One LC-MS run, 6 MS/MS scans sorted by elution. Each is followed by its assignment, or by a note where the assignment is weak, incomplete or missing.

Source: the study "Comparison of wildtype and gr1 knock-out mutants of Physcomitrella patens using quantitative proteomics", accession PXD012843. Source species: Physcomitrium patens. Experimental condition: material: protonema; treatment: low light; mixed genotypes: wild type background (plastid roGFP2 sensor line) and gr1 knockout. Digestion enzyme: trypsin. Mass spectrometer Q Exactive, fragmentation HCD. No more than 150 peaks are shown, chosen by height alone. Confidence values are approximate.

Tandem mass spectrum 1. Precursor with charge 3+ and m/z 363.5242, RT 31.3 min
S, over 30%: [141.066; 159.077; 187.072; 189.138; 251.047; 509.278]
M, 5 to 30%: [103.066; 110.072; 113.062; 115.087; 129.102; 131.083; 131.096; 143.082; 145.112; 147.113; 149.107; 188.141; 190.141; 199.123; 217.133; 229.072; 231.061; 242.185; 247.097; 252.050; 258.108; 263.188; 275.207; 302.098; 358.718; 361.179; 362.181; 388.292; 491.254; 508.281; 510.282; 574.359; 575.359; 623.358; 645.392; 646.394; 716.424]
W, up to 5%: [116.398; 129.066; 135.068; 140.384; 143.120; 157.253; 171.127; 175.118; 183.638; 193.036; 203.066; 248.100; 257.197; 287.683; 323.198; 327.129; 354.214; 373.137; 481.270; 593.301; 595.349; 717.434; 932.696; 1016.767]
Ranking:
- ADDAAAGELKK (99%)
Modified residues: none
Calculated mass: 1087.5510 Da
Bonds covered: 8 of 10
Fragment ions: 129.102: y(1)-H2O, 147.113: y(1), 159.077: a(2), 187.072: b(2), 257.197: y(2)-H2O, 258.108: int(DAA), 275.207: y(2), 287.683: y(5)++, 302.098: b(3), 323.198: y(6)++, 358.718: y(7)++, 373.137: b(4), 388.292: y(3), 574.359: y(5), 575.359: y(5) isotope, 645.392: y(6), 646.394: y(6) isotope, 716.424: y(7), 717.434: y(7) isotope

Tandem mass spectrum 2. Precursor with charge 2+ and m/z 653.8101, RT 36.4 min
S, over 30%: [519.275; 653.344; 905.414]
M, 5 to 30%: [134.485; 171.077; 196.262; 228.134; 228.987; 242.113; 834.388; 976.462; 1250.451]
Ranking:
- ATSAAAAEDPTSSK (90%)
Modified residues: none
Calculated mass: 1305.6048 Da
Bonds covered: 4 of 13
Fragment ions: 242.113: b(3)-H2O, 519.275: y(5), 834.388: y(8), 905.414: y(9), 976.462: y(10)

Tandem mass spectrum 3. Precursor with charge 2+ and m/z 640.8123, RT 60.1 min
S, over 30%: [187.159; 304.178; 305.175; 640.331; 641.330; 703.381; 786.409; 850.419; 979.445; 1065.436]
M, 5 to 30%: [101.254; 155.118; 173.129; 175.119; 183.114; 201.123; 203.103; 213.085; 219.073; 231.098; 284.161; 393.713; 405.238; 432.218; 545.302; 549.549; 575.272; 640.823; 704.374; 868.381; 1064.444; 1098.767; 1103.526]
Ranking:
- LSTEM(ox)GTLQER (99%)
Modified residues: oxidation on M5
Calculated mass: 1279.6078 Da
Bonds covered: 7 of 10
Fragment ions: 173.129: a(2), 175.119: y(1), 183.114: b(2)-H2O, 201.123: b(2), 203.103: int(TE-CO), 213.085: int(TE-H2O), 231.098: int(TE), 284.161: b(3)-H2O, 432.218: y(3), 545.302: y(4), 575.272: y(10)-H2O++, 703.381: y(6), 786.409: y(7)-CH4SO, 850.419: y(7), 979.445: y(8), 1103.526: y(10)-CH4SO

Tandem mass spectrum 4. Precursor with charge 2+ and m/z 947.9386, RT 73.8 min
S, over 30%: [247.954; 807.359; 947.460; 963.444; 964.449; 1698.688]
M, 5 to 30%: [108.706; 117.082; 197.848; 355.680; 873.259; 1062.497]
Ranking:
- MVGENTEAVGVGGGSGSSGNK selected as M+1 (60%)
- none of these (40%)
Fragment ions: 807.359: y(10), 963.444: y(12), 964.449: y(12) isotope, 1062.497: y(13)

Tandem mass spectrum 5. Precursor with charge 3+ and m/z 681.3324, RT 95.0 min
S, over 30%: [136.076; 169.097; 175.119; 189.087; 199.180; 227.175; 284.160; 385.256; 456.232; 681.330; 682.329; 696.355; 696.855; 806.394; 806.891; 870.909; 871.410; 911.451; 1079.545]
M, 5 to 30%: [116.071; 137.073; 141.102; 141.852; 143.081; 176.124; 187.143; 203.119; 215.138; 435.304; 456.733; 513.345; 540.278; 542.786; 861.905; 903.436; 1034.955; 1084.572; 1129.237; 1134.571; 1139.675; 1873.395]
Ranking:
- STLEGYSGYGAEQGEKPLR (90%)
Modified residues: none
Calculated mass: 2040.9752 Da
Bonds covered: 8 of 18
Fragment ions: 136.076: imm(Y), 175.119: y(1), 187.143: int(TL-CO), 189.087: b(2), 215.138: int(TL), 284.160: b(3)-H2O, 385.256: y(3), 513.345: y(4), 542.786: y(10)++, 681.330: precursor+++, 696.355: y(13)++, 696.855: y(13)++ isotope, 806.394: y(15)++, 806.891: y(15)++ isotope, 861.905: y(16)-H2O++, 870.909: y(16)++, 871.410: y(16)++ isotope, 1084.572: y(10)

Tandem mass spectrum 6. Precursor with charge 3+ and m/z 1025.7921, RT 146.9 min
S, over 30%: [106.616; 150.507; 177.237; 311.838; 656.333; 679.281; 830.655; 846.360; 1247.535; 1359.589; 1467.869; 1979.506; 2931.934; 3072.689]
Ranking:
- EGLGEEMERDPNVC(cam)VIGEDVGDYGGSYK selected as M+1 (60%)
- none of these (40%)
Fragment ions: 679.281: b(12)++, 846.360: y(8), 1359.589: y(13)